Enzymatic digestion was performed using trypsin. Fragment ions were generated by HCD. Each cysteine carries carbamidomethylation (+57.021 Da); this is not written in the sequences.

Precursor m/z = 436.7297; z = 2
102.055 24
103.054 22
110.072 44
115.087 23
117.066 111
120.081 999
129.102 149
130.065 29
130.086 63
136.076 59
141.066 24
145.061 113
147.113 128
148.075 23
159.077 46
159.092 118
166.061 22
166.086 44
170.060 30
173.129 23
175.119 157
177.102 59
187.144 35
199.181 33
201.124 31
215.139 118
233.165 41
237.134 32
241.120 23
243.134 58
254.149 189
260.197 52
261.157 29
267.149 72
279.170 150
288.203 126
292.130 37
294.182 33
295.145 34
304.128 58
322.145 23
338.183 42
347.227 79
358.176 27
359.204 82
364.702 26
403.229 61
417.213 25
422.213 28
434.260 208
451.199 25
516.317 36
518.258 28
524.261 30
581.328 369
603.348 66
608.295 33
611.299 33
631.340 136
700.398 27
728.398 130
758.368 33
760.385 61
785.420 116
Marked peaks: y1 147.113, y2 260.197, y3 347.227, y4 434.260, y5 581.328, y6 728.398, y6 2+ 364.702, y7 785.420, b2 145.061, b3 292.130, y1-H2O 129.102, y1-NH3 130.086, a2 117.066, internal-SL-CO 173.129, internal-SL 201.124, internal-FF-CO 267.149, internal-FF 295.145, imm F 120.081
Possible identities:
1) SGFFSSLK - 99%
Modifications: none
Calculated mass: 871.4440 Da
Mass error: +1.0 ppm
Intensity explained: 53%
Backbone bonds with an ion: 7 of 7
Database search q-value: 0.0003
Measured neutral mass: 871.445 Da